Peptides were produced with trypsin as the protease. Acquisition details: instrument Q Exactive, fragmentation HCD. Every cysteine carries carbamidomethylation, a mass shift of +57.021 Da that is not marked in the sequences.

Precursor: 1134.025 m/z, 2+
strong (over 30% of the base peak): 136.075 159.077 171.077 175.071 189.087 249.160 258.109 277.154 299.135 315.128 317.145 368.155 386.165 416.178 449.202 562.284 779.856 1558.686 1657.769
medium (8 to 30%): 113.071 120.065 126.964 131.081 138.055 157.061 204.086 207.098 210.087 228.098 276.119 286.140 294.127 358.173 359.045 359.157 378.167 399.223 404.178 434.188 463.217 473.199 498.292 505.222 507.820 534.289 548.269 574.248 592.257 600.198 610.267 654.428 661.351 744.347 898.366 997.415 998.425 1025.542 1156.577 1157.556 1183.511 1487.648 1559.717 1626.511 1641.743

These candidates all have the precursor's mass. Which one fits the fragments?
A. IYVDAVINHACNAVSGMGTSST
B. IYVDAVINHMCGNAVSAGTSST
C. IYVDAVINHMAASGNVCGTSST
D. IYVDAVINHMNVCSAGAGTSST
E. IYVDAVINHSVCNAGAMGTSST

IYVDAVINHMCGNAVSAGTSST, candidate B.

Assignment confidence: 0.99
Fragment assignments:
120.07  y1
131.08  int. SA-CO
136.08  immonium Y
157.06  int. SS-H2O
159.08  int. SA
175.07  int. SS
189.09  y2-H2O
207.10  y2
249.16  a2
276.12  y3-H2O
277.15  b2
286.14  int. VDA
294.13  y3
317.15  int. SAGT
378.17  int. YVD
399.22  int. DAVI
434.19  y5-H2O
449.20  int. YVDA
505.22  y6-H2O
534.29  a5
562.28  b5
592.26  y7-H2O
610.27  y7
661.35  b6
744.35  b13(2+)
779.86  b14(2+)
1025.54  b9
1156.58  b10
1487.65  b13
1558.69  b14
1657.77  b15